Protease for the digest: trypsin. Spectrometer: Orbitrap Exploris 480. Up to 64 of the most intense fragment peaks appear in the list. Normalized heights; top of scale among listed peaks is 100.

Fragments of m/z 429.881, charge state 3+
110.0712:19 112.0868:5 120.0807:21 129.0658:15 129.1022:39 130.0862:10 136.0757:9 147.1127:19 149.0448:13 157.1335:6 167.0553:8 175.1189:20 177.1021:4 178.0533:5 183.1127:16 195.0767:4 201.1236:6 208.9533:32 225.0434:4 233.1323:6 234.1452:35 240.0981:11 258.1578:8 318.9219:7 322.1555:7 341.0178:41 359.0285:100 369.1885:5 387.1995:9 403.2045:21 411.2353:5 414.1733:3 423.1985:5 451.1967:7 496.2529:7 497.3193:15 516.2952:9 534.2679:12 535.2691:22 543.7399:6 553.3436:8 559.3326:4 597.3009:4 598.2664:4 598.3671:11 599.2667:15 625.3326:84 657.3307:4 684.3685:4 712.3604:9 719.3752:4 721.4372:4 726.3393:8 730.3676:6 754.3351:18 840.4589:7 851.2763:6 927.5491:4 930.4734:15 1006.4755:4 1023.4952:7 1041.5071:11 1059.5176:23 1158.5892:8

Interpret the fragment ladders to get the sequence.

Charge 3+ and m/z 429.881 put the neutral mass of the precursor at 1286.621 Da.

y ladder as read from the C-terminus, with water plus a proton (19.018) as the base:
y1 175.1189: +156.1011 = R
y3 403.2045: +228.0856 = possibly M + P, or N + N
y(n) 930.4734: +527.2689 = residues left unassigned
y(n) 1059.5176: +129.0442 = E
y(n) 1158.5892: +99.0716 = V
From the last y ion up to MH+: 129.04 = E

Reading, N- to C-terminus: EVE{527.2689}{228.0856}R (unresolved stretches are given as masses).

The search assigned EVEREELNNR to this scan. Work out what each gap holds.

Gap 527.2689 -> REEL (527.270)
Gap 228.0856 -> NN (228.086)
Total: 1286.621 Da calculated, 1286.621 Da from the precursor.

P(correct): 99%
Annotation: immonium R-NH3 (112.09), y1 (175.12), a2 (201.12), b5++ (322.16), y3 (403.20), b4-H2O (496.25), b6-H2O (754.34), y7 (930.47), y8-H2O (1041.51), y8 (1059.52), y9 (1158.59)